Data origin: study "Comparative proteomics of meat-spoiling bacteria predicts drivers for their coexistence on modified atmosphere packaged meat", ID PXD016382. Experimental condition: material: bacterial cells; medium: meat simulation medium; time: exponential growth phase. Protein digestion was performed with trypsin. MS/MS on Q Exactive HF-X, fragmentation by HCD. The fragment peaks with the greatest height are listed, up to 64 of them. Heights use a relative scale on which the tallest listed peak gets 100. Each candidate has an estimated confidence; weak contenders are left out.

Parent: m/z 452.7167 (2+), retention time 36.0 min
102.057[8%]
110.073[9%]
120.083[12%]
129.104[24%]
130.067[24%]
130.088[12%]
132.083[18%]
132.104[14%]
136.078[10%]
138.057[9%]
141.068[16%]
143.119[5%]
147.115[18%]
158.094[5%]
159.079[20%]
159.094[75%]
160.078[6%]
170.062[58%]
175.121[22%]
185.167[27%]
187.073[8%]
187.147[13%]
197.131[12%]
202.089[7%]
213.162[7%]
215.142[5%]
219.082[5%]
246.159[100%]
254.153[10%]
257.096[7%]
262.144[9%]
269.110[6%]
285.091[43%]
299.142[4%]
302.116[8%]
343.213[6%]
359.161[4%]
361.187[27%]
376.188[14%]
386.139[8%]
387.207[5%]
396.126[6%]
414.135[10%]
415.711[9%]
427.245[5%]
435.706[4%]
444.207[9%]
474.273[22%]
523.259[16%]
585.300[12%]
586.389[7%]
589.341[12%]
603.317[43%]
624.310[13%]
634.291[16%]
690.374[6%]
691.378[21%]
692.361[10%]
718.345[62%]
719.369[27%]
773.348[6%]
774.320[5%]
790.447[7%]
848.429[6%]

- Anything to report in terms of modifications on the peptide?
  No modifications to list.

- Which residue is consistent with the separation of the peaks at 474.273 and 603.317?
  gap=129.044; residue=glutamate (E); residue mass=129.043

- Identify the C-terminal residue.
  Arginine [R].

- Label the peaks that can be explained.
  175.121 = y1, 246.159 = y2, 361.187 = y3, 474.273 = y4, 603.317 = y5, 718.345 = y6, 302.116 = b2, 158.094 = y1-NH3, 444.207 = parent-NH3++, 102.057 = imm(E), 159.094 = imm(W)

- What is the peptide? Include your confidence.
  WDEIDAR
Estimated confidence: 99%

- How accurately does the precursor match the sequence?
  Calculated m/z: 452.7116; error: +11.3 ppm.